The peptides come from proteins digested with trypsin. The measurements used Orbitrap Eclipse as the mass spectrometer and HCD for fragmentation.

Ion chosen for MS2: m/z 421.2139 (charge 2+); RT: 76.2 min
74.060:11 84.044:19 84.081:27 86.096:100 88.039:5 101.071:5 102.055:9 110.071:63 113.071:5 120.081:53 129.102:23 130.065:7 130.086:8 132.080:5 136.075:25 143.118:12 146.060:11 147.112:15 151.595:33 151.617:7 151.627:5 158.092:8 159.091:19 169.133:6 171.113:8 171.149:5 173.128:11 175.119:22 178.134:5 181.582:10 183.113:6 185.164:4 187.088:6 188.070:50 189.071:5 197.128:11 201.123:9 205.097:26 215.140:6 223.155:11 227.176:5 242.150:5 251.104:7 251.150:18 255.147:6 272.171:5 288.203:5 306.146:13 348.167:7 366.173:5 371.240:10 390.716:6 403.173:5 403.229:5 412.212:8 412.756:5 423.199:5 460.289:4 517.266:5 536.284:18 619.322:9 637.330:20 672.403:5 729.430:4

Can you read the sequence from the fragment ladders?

Neutral mass 840.413 Da (precursor m/z 421.2139, 2+).

We read the b series from the N-terminus, starting from a proton (1.007):
b2 251.150: +250.143 = a gap that may be H + L/I (this step gives no order)
b3 366.173: +115.023 = D
b4 423.199: +57.026 = G
b5 536.284: +113.085 = L/I
b6 637.330: +101.046 = T
Mass difference, last b ion to MH+ minus H2O: 186.08 = W

So far the sequence reads [250.143]DGLTW, with masses in place of the unread parts. Any L could be I.

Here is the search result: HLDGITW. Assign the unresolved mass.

HL weighs 250.143, for the gap of 250.143.
The peptide's calculated mass is 840.413 Da.

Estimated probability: 0.95
Labelled peaks: 74.060 [Imm-T], 86.096 [Imm-L/I], 88.039 [Imm-D], 110.071 [Imm-H], 159.091 [Imm-W], 187.088 [y1-H2O], 205.097 [y1], 223.155 [a2], 251.150 [b2], 306.146 [y2], 348.167 [b3-H2O], 366.173 [b3], 412.212 [precursor-H2O 2+], 423.199 [b4], 536.284 [b5], 619.322 [b6-H2O], 637.330 [b6]